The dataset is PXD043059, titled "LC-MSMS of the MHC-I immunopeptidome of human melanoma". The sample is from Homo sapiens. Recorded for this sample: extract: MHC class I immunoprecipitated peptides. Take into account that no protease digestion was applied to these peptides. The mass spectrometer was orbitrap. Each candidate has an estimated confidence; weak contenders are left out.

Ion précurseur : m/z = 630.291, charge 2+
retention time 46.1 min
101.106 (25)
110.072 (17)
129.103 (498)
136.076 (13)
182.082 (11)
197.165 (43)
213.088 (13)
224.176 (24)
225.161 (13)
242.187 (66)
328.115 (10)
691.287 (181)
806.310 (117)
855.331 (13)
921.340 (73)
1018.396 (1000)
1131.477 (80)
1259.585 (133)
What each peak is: a1+ at 101.11, immonium Y at 136.08, y1+ at 182.08, internal-PD at 213.09, b2-H2O+ at 224.18, b2-NH3+ at 225.16, b2+ at 242.19, internal-PDD at 328.12, y5+ at 691.29, y6+ at 806.31, y7+ at 921.34, y8+ at 1018.40, y9+ at 1131.48
Possible sequences:
1) KLPDDYRCSY - 0.99
PTMs: none; Formula: C55H82N14O18S; Monoisotopic mass: 1258.5652 Da; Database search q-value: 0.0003; Protein's organism: Homo sapiens; Measured neutral mass: 1258.567 Da